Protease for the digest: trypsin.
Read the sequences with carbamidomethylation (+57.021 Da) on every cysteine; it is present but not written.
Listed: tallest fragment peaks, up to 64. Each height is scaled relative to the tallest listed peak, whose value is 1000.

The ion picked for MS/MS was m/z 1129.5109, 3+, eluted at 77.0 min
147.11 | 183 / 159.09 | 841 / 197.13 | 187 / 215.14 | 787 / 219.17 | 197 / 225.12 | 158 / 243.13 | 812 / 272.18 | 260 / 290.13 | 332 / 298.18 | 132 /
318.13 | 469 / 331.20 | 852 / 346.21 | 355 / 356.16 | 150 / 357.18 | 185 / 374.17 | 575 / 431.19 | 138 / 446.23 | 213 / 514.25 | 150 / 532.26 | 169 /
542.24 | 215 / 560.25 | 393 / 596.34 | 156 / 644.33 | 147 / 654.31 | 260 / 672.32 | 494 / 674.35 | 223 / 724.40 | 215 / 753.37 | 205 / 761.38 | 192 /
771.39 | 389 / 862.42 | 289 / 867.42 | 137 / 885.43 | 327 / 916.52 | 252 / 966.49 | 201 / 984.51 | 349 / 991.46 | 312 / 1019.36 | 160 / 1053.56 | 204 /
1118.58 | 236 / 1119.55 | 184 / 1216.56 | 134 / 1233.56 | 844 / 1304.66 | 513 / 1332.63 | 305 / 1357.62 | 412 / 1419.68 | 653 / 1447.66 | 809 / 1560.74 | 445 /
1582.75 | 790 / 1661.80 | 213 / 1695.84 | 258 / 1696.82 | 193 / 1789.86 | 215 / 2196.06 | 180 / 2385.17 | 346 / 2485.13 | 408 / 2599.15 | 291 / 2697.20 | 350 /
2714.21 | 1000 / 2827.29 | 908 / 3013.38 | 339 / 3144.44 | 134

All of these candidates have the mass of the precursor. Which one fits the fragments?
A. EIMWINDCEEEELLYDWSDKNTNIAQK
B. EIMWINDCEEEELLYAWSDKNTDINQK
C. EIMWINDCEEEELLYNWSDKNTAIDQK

EIMWINDCEEEELLYDWSDKNTNIAQK (A). Matched b and y ions: 19 for A, 14 for B and 15 for C.

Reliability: 0.99
Annotation: 147.11 (y1); 346.21 (y3); 916.52 (y8); 1118.58 (y10); 1304.66 (y11); 1419.68 (y12); 1582.75 (y13); 1695.84 (y14); 2196.06 (y18); 2485.13 (y20); 2714.21 (y22); 1357.62 (y22++); 2827.29 (y23); 3013.38 (y24); 3144.44 (y25); 243.13 (b2); 374.17 (b3); 560.25 (b4); 2599.15 (b20); 771.39 (y7-NH3); 644.33 (y11-NH3++); 2697.20 (y22-NH3); 225.12 (b2-H2O); 356.16 (b3-H2O); 542.24 (b4-H2O); 215.14 (a2); 532.26 (a4); 290.13 (internal MW-CO); 318.13 (internal MW); 159.09 (W immonium)